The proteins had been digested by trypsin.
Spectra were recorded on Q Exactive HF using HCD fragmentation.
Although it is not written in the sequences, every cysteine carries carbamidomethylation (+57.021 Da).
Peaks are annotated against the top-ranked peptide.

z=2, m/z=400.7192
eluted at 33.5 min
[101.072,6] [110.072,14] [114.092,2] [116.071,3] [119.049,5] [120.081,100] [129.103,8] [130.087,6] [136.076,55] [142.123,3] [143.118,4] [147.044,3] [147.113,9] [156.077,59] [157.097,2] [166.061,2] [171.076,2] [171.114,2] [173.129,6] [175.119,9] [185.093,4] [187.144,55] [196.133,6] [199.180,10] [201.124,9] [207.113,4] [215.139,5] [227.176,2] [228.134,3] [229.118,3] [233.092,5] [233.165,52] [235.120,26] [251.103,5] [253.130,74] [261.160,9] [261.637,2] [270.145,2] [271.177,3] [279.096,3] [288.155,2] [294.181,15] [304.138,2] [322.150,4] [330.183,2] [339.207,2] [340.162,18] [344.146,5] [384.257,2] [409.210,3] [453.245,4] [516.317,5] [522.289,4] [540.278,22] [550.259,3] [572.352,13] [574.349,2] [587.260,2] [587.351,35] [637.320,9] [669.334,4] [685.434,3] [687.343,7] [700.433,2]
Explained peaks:
156.077	y1 +H
253.130	y2 +P
340.162	y3 +S
453.245	y4 +I
540.278	y5 +S
687.343	y6 +F
261.160	b2 +LF
235.120	y2-18
322.150	y3-18
261.637	y5-18(2+)
669.334	y6-18
330.183	b3-18
233.165	a2
157.097	internal SP-28
173.129	internal SI-28
185.093	internal SP
201.124	internal SI
270.145	internal SIS-18
288.155	internal SIS
110.072	imm. H
120.081	imm. F
Match: LFSISPH [99%]
PTMs: none
Formula: C38H57N9O10
Calculated monoisotopic mass: 799.4228 Da
Intensity explained: 56%
Order not fixed by the main ion series: none